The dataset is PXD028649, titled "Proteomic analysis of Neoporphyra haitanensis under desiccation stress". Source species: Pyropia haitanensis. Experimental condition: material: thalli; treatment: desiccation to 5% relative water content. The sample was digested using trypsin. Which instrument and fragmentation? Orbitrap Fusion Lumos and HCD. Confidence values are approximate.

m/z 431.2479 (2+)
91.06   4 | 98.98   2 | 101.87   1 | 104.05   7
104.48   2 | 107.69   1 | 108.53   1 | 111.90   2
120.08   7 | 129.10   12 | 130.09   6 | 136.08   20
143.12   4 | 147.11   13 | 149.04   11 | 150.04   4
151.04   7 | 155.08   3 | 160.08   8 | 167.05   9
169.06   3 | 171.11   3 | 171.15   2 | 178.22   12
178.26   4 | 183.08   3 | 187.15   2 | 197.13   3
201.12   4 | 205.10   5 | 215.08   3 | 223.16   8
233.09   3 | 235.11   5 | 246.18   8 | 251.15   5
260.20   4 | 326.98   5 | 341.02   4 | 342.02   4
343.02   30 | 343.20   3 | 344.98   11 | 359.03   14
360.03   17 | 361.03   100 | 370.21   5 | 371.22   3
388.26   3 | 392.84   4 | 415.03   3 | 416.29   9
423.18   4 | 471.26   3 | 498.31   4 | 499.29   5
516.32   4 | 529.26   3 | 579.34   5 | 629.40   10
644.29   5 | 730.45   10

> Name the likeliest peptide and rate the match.
MTLQQIK
Conf.: 99%

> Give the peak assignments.
104.05 is M immonium, 129.10 is y1-H2O, 130.09 is y1-NH3, 147.11 is y1, 205.10 is a2, 215.08 is b2-H2O, 233.09 is b2, 260.20 is y2, 371.22 is y3-NH3, 388.26 is y3, 499.29 is y4-NH3, 516.32 is y4, 629.40 is y5, 730.45 is y6

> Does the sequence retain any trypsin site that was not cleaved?
It has none.

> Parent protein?
Uncharacterized protein (I4F81_005278, A0ACC3BXE7, Pyropia yezoensis), residues 15 to 21; it is shared, with other genes numbering 1.

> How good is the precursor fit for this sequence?
Calc. m/z 431.2468, error +2.6 ppm.